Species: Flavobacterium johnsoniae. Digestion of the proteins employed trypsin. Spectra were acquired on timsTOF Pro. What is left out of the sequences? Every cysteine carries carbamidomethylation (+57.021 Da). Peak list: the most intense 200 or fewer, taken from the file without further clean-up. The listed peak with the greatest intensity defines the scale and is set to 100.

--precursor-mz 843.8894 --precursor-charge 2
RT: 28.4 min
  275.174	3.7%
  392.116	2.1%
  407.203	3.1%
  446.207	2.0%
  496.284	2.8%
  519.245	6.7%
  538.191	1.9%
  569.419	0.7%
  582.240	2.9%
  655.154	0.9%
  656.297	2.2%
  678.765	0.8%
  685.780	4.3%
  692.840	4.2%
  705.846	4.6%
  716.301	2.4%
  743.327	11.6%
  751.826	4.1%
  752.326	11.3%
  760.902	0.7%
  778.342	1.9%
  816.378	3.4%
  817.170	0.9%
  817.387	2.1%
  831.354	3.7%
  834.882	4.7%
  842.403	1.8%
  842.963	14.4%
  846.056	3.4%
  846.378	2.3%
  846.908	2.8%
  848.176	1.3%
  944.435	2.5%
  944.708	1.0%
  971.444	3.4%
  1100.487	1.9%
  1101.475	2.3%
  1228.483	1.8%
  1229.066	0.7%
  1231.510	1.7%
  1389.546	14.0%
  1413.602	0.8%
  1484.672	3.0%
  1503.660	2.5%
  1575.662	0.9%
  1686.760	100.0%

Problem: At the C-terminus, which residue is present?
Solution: Lysine, written K.

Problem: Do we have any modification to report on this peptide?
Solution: No.

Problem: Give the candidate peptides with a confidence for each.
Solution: IAICEEEVSHEDAGK
How sure: high, 99%

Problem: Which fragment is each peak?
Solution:
275.174 → y3
519.245 → y5
656.297 → y6
743.327 → y7
971.444 → y9
1100.487 → y10
1389.546 → y12
751.826 → y13²⁺
944.435 → b8
778.342 → y14-H2O²⁺
834.882 → parent-H2O²⁺
1686.760 → parent

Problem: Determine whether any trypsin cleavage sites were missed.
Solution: There are none.

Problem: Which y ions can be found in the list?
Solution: y3, y5, y6, y7, y9, y10, y12 and y13.